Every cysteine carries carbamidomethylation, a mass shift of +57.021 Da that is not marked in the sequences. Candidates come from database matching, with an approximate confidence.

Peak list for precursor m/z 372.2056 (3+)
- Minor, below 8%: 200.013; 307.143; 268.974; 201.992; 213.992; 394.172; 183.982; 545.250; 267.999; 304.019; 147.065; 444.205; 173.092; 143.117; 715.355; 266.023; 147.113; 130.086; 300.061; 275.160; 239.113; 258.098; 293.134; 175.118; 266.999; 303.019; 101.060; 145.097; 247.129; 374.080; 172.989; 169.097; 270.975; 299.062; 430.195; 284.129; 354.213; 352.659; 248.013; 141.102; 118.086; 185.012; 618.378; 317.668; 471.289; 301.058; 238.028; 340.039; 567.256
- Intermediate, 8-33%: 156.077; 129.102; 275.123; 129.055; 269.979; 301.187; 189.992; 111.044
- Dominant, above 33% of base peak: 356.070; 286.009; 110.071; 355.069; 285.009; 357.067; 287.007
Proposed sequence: KTAVAVTHCK
Estimated confidence: very likely, 90%
Molecular formula: C47H83N15O14S | Calculated monoisotopic mass: 1113.5965 Da | Error: -1.3 ppm | Measured neutral mass: 1113.595 Da | Order taken from the database: K1-A3
Annotated peaks: 110.071 (immonium H), 129.102 (y1-H2O), 301.187 (b3), 307.143 (y2), 545.250 (y4), 444.205 (y3), 715.355 (y6), 147.113 (y1), 130.086 (y1-NH3), 471.289 (b5)

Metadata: The sample comes from Arabidopsis thaliana. Digestion protease: trypsin. Mass spectrometer: Q Exactive HF-X. Fragmentation method: HCD.